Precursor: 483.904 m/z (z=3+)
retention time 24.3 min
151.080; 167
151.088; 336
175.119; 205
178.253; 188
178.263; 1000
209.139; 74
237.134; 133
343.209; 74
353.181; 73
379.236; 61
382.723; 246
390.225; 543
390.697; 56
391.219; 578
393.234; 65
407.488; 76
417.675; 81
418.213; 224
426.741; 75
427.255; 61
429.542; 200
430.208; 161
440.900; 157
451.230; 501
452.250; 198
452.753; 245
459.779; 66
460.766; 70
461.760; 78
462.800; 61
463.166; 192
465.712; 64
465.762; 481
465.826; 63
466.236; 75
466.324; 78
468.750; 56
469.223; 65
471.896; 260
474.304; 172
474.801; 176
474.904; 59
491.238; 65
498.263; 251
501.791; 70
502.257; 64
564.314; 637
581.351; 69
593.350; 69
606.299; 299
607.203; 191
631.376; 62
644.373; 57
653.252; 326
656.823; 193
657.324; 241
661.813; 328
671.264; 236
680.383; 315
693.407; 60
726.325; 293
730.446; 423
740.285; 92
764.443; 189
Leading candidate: HTSESESKIFER
Assignment confidence: 0.99
Modified residues: none
Formula: C61H96N18O23
Intensity explained: 29%
Organism: Homo sapiens
Neutral mass: 1448.690 Da
Residues the ladder does not order: S3-E4, S5-E6, S7-K8, F10-E11
Labelled peaks: y(1) (175.119), y(6) 2+ (390.225), y(3) (451.230), b(9)-H2O 2+ (491.238), y(8) 2+ (498.263), y(4) (564.314), y(10) 2+ (606.299), b(6)-H2O (653.252), y(11) 2+ (656.823), y(11) 2+ iso1 (657.324), b(6) (671.264), b(7)-H2O (740.285)

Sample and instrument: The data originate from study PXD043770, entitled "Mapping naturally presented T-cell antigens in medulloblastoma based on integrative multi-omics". The sample originates from Homo sapiens. Sample details: material: brain tumor tissue; clinical group: medulloblastoma; extract: HLA class I immunoprecipitation (W6/32). No enzymatic digestion preceded the measurement of these peptides. Recorded with CID fragmentation (instrument: Orbitrap Fusion Lumos).